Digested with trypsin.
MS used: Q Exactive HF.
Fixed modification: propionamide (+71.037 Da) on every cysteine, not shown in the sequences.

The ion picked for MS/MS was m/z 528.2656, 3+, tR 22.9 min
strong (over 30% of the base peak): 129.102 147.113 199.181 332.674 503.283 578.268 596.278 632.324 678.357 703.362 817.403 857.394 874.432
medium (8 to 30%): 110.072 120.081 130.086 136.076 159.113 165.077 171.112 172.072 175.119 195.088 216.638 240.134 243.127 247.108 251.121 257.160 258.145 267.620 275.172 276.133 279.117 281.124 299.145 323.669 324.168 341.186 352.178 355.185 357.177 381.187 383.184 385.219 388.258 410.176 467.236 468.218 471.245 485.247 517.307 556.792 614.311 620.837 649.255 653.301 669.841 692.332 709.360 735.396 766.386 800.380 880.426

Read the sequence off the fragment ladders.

Neutral precursor mass: 1581.775 Da, from m/z 528.2656 at charge 3+.

y series read C-terminus first; origin at water plus a proton (19.018):
y1 147.113: +128.095 = K
y2 275.172: +128.059 = Q
y3 388.258: +113.086 = L/I
y4 503.283: +115.025 = D
y5 632.324: +129.041 = E
y6 703.362: +71.038 = A
y7 817.403: +114.041 = N
y8 874.432: +57.029 = G
Taking the last y ion from MH+ leaves 708.35 = a gap (residues unknown)

The b ladder begins at 1.007 (a proton) and is read from the N-terminus:
b? 324.168: +323.161 = a gap (residues unknown)
b? 381.187: +57.019 = G
b? 468.218: +87.031 = S
b? 596.278: +128.060 = Q
b? 709.360: +113.082 = L/I
b? 766.386: +57.026 = G
b? 880.426: +114.040 = N

Reading, N- to C-terminus: [323.161 Da]GSQLGNAEDLQK (unresolved stretches are given as masses). Leu and Ile weigh the same, so both are written L.

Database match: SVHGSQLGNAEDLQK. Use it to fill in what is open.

SVH accounts for the 323.161 gap (calc. 323.159).
Its calculated mass is 1581.775 Da, and the precursor gives 1581.775.

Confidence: confident, 99%
What each peak is: immonium H (110.072), y1-18 (129.102), y1-17 (130.086), y1 (147.113), a2 (159.113), int. LG (171.112), int. GN (172.072), int. HG (195.088), y2-18 (257.160), y2-17 (258.145), y2 (275.172), b3 (324.168), y6^2 (352.178), b7^2 (355.185), int. DLQ (357.177), b4 (381.187), y3 (388.258), int. HGSQ (410.176), b10-18^2 (467.236), b5 (468.218), y9-18^2 (485.247), y4 (503.283), b6-18 (578.268), b6 (596.278), y5-18 (614.311), y5 (632.324), b7-17 (692.332), y6 (703.362), b7 (709.360), b8 (766.386), y7-17 (800.380), y7 (817.403), y8-17 (857.394), y8 (874.432), b9 (880.426)